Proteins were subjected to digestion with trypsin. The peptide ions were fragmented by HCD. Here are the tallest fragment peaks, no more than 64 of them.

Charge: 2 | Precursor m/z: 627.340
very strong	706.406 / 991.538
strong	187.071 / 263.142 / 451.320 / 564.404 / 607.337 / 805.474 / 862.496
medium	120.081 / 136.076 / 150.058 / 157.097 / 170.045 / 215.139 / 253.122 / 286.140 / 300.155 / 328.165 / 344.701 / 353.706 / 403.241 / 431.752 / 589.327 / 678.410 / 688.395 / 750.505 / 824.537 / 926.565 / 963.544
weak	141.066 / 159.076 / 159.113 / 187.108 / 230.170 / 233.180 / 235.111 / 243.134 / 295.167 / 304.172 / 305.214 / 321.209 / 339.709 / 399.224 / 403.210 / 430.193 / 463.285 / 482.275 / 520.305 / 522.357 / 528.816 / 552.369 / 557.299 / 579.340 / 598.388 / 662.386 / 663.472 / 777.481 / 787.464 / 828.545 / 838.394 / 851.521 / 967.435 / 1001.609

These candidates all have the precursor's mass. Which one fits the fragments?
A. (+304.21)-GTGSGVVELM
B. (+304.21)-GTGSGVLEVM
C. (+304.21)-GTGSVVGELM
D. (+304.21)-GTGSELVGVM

C, that is, (+304.21)-GTGSVVGELM. Compare the matched b and y ions: 7 for A, 4 for B, 9 for C and 4 for D.

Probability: 0.99
Peak annotations: b_5 (706.41); b_8 (991.54); b_6 (805.47); b_4 (607.34); y_2 (263.14); b_7 (862.50); internal GE (187.07); b_4-H2O (589.33); internal VGE (286.14); y_1 (150.06); a_5 (678.41); b_5-H2O (688.40); a_8 (963.54); internal GEL (300.16); internal VG (157.10); internal EL-CO (215.14); internal SV-CO (159.11); b_3 (520.31); cleaved tag (305.21); internal TG (159.08); a_4 (579.34); b_2 (463.29); a_6 (777.48); internal EL (243.13); internal SV (187.11); internal TG-H2O (141.07); internal VGEL (399.22); b_6-H2O (787.46)